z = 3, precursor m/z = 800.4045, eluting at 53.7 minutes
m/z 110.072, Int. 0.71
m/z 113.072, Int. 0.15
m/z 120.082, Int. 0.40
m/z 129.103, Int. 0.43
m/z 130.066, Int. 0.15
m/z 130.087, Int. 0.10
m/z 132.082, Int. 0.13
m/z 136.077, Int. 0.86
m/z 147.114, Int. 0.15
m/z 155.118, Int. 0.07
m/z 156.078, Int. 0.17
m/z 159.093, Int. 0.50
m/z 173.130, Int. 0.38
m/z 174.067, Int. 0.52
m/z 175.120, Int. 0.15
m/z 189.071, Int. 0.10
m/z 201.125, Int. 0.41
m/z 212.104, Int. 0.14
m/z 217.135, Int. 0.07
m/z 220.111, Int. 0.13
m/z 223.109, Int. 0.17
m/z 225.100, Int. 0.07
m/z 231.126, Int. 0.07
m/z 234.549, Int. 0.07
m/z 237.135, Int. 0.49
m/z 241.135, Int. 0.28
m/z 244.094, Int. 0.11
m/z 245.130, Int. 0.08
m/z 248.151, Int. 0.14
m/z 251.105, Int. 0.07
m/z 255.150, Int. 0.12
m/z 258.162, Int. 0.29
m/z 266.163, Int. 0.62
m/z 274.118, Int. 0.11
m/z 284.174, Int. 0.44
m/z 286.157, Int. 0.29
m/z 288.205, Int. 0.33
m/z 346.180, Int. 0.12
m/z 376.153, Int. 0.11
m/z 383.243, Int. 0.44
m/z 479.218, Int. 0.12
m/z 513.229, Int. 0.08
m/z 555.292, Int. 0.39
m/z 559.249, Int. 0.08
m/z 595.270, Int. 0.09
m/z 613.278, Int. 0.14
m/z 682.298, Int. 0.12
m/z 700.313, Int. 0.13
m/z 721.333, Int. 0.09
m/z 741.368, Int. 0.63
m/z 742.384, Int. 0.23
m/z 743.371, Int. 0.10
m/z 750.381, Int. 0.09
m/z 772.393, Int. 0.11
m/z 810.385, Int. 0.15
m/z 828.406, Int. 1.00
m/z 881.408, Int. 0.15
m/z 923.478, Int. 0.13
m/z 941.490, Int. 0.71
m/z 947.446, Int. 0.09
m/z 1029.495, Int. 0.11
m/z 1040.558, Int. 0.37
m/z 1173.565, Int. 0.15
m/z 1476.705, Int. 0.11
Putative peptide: LSYDKSHDQVWVLSWGDVHK (high, 99%)
PTMs: none
Calculated monoisotopic mass: 2398.1706 Da
Precursor error: +8.8 ppm
Bonds covered: 11 of 19
Source protein: Follistatin-related protein 4 (FSTL4, Q6MZW2)
Protein's organism: Homo sapiens
Order taken from the database: L1-S2, Y3-D4, K5-V10, G16-D17
Peak identities: 110.072 = imm. H, 129.103 = y1-H2O, 130.087 = y1-NH3, 136.077 = imm. Y, 147.114 = y1, 159.093 = imm. W, 173.130 = a2, 201.125 = b2, 223.109 = internal SY-CO, 225.100 = internal SH, 237.135 = internal VH, 244.094 = internal DQ, 251.105 = internal SY, 258.162 = internal VW-CO, 266.163 = y2-H2O, 274.118 = internal SW, 284.174 = y2, 286.157 = internal VW, 346.180 = b3-H2O, 383.243 = y3, 479.218 = b4, 555.292 = y5, 741.368 = y6, 828.406 = y7, 923.478 = y8-H2O, 941.490 = y8, 1040.558 = y9, 1173.565 = b10

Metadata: The sample comes from Homo sapiens. Digested with trypsin. Fragmented using HCD.